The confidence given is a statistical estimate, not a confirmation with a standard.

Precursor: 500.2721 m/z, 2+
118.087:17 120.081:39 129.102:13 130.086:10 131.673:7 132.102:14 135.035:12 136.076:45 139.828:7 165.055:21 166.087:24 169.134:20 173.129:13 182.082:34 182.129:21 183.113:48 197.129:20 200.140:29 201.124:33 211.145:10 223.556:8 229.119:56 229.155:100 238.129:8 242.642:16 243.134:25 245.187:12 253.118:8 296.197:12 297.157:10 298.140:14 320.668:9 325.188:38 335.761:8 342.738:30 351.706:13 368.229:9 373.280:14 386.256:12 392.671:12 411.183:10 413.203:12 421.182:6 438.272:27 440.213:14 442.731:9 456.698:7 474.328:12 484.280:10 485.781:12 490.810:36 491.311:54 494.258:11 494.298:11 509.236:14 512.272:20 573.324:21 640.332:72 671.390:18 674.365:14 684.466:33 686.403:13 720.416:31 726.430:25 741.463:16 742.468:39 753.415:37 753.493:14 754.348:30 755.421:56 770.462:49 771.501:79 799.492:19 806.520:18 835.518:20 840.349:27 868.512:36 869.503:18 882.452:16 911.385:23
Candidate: LSDPVQLEV
Chance of being right: 98%
PTMs: none
Backbone bonds with an ion: 6 of 8
Identified fragments: y1 at 118.087 | a2 at 173.129 | b2-H2O at 183.113 | b2 at 201.124 | y2-H2O at 229.119 | b3-H2O at 298.140 | b4 at 413.203 | a5 at 484.280 | b5-H2O at 494.258 | b5 at 512.272 | b6 at 640.332 | b7 at 753.415 | b8 at 882.452

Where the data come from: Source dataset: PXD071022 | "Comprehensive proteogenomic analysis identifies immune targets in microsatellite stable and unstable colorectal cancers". Organism of origin: Homo sapiens. Conditions of this sample: material: primary tumor tissue (colon); clinical group: colorectal adenocarcinoma; extract: HLA class I peptides (W6/32 immunoprecipitation). These are peptides measured without any protease digest. The peptides were measured on Orbitrap Ascend.